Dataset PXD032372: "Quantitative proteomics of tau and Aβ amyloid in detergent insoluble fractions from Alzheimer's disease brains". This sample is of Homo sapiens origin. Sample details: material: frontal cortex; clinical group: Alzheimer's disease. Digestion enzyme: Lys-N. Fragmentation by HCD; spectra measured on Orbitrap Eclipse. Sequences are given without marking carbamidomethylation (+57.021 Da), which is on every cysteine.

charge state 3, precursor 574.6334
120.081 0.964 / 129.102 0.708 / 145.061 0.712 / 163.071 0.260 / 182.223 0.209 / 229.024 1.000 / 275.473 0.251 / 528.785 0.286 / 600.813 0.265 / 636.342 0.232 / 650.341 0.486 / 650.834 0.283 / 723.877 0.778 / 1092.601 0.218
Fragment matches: 163.071 (y2 +GS); 600.813 (b11^2); 650.341 (b12^2 +V); 723.877 (b13^2 +F); 145.061 (y2-H2O); 120.081 (F immonium)
Likeliest peptide: KDPLDAFARGEVFIGS
Probability correct: 90%
Mods: none; Explained intensity: 52%; Bonds covered: 4 of 15; Observed mass: 1720.878 Da; Order taken from the database: K1-E11, G15-S16